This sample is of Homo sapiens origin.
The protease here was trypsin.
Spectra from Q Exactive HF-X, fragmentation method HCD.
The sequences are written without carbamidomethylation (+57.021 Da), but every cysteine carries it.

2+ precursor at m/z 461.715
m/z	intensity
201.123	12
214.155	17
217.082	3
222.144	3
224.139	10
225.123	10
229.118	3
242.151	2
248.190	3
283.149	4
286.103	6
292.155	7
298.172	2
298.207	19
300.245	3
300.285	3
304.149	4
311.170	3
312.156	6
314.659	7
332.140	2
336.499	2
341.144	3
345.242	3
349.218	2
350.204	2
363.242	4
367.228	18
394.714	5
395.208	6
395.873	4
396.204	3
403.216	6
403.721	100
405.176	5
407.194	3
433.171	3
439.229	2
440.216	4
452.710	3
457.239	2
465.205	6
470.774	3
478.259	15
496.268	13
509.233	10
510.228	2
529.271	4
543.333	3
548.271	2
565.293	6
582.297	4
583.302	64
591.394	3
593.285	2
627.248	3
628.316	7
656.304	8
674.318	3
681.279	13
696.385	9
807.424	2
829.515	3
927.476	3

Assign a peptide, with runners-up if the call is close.
1. QLSES[Phospho]FK[Label:2H(4)] [secure]

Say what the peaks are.
int(LS) at 201.123, a_2 at 214.155, int(SE) at 217.082, b_2-H2O at 224.139, b_2-NH3 at 225.123, b_2 at 242.151, y_5-H3PO4^2 at 292.155, y_2 at 298.207, b_3-H2O at 311.170, b_3-NH3 at 312.156, y_5-H2O^2 at 332.140, y_5^2 at 341.144, y_3-H3PO4 at 367.228, b_4-H2O at 440.216, prec-H2O^2 at 452.710, y_3 at 465.205, y_4-H3PO4 at 496.268, y_5-H3PO4 at 583.302, b_6-H3PO4 at 674.318, y_5 at 681.279, y_6-H3PO4 at 696.385

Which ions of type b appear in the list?
b2.